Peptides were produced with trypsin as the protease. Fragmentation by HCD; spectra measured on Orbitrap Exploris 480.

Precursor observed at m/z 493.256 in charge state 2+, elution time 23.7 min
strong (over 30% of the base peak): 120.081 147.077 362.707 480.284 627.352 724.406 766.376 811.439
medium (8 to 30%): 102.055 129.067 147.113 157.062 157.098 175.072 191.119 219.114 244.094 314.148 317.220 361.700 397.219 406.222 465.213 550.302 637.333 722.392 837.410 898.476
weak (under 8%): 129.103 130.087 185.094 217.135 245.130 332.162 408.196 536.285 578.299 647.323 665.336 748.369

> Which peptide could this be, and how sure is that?
SSSPFYGLK
Estimated confidence: near certain, 99%

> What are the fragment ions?
m/z 120.08: imm F
m/z 129.10: y1-H2O
m/z 130.09: y1-NH3
m/z 147.08: a2
m/z 147.11: y1
m/z 157.06: b2-H2O
m/z 157.10: int(SP-CO)
m/z 175.07: b2
m/z 185.09: int(SP)
m/z 217.14: int(PF-CO)
m/z 244.09: b3-H2O
m/z 245.13: int(PF)
m/z 317.22: y3
m/z 332.16: int(SPF)
m/z 362.71: y6^2+
m/z 397.22: y7-H2O^2+
m/z 406.22: y7^2+
m/z 408.20: int(PFY)
m/z 465.21: int(PFYG)
m/z 480.28: y4
m/z 578.30: int(PFYGL)
m/z 627.35: y5
m/z 724.41: y6
m/z 811.44: y7
m/z 898.48: y8

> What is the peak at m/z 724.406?
At m/z 724.406 the ion is y6, which denotes the last 6 residues (PFYGLK), charge 1+.

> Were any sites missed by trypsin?
It has none.

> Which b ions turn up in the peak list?
b2.

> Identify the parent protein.
MinD superfamily P-loop ATPase, contains an inserted ferredoxin domain (SAMN02745219_02246, A0A1M6I8J5, Desulfofundulus thermosubterraneus), residues 51 to 59.